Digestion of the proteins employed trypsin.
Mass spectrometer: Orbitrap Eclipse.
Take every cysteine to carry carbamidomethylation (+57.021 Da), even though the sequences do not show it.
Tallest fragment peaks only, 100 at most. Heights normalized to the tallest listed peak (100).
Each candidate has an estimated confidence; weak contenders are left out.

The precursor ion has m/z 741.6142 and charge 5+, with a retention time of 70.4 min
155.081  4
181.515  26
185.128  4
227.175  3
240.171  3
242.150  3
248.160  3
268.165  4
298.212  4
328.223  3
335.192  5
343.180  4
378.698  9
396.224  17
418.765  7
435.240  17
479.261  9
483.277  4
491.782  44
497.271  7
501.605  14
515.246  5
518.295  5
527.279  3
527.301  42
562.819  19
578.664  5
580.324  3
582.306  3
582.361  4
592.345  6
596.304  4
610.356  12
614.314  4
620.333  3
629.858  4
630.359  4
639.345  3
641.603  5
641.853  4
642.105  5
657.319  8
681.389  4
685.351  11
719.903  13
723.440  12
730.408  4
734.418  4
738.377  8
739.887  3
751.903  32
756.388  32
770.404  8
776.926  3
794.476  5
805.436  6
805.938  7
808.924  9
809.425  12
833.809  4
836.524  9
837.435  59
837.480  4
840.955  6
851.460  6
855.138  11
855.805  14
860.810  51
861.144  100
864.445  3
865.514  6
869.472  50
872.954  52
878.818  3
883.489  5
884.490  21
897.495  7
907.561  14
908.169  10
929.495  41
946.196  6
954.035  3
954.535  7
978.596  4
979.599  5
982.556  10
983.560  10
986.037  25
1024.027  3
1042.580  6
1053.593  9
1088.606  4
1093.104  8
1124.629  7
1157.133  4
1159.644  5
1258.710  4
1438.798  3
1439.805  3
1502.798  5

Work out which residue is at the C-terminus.
K, lysine.

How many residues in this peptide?
It contains 39 residues.

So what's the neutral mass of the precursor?
First m/z − 1.00728, then × 5: 3703.035 Da.

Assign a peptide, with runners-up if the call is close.
VGSEAAVAALLAAPGLQTLLLAGNPM(ox)VATTRPGAVASTK
Certainty: 99%

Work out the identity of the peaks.
internal PG at 155.08, internal AL at 185.13, internal LL at 227.18, internal LQ at 242.15, y2 at 248.16, internal PGL at 268.17, internal ALL at 298.21, internal TLL at 328.22, y3 at 335.19, internal PGLQ at 396.22, internal PGLQT at 497.27, y15+++ at 501.61, b6 at 515.25, y12++ at 580.32, y18+++ at 582.31, b7-H2O at 596.30, internal PGLQTL at 610.36, b7 at 614.31, y13++ at 629.86, y13++ isotope at 630.36, b8 at 685.35, y15-CH4SO++ at 719.90, y8 at 730.41, b9-H2O at 738.38, y15++ at 751.90, b9 at 756.39, y16-CH4SO++ at 776.93, y17-CH4SO++ at 805.44, y17-CH4SO++ isotope at 805.94, y16++ at 808.92, y16++ isotope at 809.43, y17++ at 837.44, y18-CH4SO++ at 840.96, b10-H2O at 851.46, y26+++ at 860.81, y26+++ isotope at 861.14, y18-NH3++ at 864.45, b10 at 869.47, y18++ at 872.95, y27+++ at 884.49, y19-CH4SO++ at 897.50, y28+++ at 908.17, y19++ at 929.50, y20-CH4SO++ at 954.04, b11 at 982.56, y30+++ at 983.56, y20++ at 986.04, y21++ at 1042.58, b12 at 1053.59, y11 at 1088.61, y22++ at 1093.10, b13 at 1124.63, y23++ at 1157.13, y12 at 1159.64, y13 at 1258.71, y15-CH4SO at 1438.80, y15-CH4SO isotope at 1439.81, y15 at 1502.80